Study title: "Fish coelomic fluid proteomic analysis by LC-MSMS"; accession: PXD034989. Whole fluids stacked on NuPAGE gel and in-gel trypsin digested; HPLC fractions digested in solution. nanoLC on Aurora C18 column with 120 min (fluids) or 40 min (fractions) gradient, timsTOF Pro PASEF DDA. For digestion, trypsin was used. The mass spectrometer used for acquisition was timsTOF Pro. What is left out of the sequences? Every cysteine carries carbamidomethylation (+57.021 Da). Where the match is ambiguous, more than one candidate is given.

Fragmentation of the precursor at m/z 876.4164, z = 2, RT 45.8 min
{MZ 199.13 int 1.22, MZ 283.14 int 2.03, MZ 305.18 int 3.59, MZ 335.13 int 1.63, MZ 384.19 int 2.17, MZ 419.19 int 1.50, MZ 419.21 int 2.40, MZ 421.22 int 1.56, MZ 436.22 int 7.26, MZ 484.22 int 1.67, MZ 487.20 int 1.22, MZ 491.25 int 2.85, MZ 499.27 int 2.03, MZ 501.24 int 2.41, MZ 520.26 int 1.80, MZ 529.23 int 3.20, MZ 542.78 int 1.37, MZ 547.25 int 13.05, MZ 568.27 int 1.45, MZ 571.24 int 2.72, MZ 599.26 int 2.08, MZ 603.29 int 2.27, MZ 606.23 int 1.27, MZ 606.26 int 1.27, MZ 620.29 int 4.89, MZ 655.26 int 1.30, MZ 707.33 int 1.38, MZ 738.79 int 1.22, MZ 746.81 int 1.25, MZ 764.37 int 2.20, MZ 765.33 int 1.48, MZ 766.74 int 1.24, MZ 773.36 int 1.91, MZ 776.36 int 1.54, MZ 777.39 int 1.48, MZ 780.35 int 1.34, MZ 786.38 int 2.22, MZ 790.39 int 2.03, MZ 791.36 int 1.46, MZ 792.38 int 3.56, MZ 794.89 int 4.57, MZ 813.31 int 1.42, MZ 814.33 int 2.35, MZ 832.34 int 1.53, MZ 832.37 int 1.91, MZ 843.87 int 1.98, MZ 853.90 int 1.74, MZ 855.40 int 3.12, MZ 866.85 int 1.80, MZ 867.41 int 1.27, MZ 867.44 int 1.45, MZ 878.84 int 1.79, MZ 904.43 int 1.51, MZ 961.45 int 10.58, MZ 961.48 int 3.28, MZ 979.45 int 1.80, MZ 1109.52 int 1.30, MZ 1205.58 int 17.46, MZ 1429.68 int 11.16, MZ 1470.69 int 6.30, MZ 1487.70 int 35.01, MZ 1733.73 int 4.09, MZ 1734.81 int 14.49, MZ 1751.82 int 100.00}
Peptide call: YTGPQPFGQGVEDAASK (firm)
Mods: none
Calculated monoisotopic mass: 1750.8162 Da
Peak labels:
* 283.14 = internal GPQ
* 305.18 = y3
* 384.19 = internal TGPQ
* 419.19 = b4
* 491.25 = y5
* 529.23 = b5-18
* 547.25 = b5
* 603.29 = y12^2+
* 620.29 = y6
* 707.33 = y14-17^2+
* 773.36 = b7-18
* 776.36 = y8
* 786.38 = y16-17^2+
* 791.36 = b7
* 794.89 = y16^2+
* 867.41 = precursor-18^2+
* 904.43 = y9
* 961.45 = y10
* 1205.58 = y12
* 1470.69 = y15-17
* 1487.70 = y15
* 1751.82 = precursor